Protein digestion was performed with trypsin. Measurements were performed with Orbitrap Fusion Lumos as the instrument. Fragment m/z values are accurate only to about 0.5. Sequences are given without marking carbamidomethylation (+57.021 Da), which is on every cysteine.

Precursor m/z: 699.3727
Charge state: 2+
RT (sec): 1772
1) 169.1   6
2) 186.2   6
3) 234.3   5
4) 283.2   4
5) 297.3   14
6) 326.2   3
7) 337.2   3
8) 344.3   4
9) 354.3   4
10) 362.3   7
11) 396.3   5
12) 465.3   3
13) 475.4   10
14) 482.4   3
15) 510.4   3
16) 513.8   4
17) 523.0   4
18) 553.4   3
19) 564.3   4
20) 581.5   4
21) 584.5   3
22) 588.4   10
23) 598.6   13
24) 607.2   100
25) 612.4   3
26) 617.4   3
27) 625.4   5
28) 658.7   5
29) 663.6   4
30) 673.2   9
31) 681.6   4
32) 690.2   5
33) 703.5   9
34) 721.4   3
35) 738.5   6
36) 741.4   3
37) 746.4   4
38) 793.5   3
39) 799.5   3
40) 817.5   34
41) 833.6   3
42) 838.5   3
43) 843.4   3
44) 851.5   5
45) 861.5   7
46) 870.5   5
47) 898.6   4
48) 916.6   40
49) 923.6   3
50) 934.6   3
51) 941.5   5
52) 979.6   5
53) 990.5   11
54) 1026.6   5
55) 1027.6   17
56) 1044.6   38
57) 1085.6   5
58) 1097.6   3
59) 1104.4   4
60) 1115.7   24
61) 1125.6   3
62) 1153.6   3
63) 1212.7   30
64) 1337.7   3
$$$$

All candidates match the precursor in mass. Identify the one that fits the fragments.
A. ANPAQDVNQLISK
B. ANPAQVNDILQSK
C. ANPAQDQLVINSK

B, peptide ANPAQVNDILQSK. How many b and y ions match? 13 for A, 19 for B and 15 for C.

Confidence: 99%
Interpreted peaks: 234.3 [y2] | 362.3 [y3] | 475.4 [y4] | 588.4 [y5] | 703.5 [y6] | 817.5 [y7] | 916.6 [y8] | 1044.6 [y9] | 523.0 [y9^2] | 1115.7 [y10] | 1212.7 [y11] | 607.2 [y11^2] | 186.2 [b2] | 283.2 [b3] | 354.3 [b4] | 482.4 [b5] | 581.5 [b6] | 923.6 [b9] | 344.3 [y3-H2O] | 799.5 [y7-H2O] | 898.6 [y8-H2O] | 1026.6 [y9-H2O] | 1027.6 [y9-NH3] | 1097.6 [y10-H2O] | 169.1 [b2-NH3] | 337.2 [b4-NH3] | 465.3 [b5-NH3] | 564.3 [b6-NH3] | 793.5 [b8-NH3] | 326.2 [a4] | 553.4 [a6]